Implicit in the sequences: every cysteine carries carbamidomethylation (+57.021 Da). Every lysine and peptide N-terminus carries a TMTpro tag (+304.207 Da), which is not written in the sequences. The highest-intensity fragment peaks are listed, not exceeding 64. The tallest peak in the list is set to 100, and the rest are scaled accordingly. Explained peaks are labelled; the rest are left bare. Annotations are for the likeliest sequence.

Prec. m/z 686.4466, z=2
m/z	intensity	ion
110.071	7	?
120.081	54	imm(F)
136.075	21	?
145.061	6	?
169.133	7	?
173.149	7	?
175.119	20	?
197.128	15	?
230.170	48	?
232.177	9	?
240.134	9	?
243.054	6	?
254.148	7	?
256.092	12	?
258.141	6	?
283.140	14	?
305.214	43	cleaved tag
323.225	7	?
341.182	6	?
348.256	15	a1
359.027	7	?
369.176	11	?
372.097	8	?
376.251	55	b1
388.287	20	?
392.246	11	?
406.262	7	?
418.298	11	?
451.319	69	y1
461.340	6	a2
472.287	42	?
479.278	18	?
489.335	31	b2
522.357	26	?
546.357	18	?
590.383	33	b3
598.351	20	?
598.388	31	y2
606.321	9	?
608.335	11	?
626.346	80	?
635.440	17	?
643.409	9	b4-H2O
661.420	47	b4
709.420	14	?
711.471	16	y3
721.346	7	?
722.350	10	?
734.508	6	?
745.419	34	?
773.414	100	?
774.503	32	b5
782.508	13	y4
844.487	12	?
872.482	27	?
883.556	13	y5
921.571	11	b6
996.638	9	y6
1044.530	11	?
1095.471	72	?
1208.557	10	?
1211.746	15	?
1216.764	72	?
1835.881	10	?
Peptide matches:
1) ALTALFK [almost certain, 99%]
Calculated mass: 1370.8783 Da
Error: +0.3 ppm
Intensity explained: 35%
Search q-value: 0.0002
Taxon: Mus musculus
Observed mass: 1370.879 Da
Stretches of unproven order: none

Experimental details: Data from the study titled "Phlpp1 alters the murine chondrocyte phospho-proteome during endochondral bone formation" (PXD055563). The origin of the sample is Mus musculus. The sample: material: chondrocytes; extract: total protein (unenriched); fraction: 04. Enzyme: trypsin. Instrument: Orbitrap Fusion Lumos.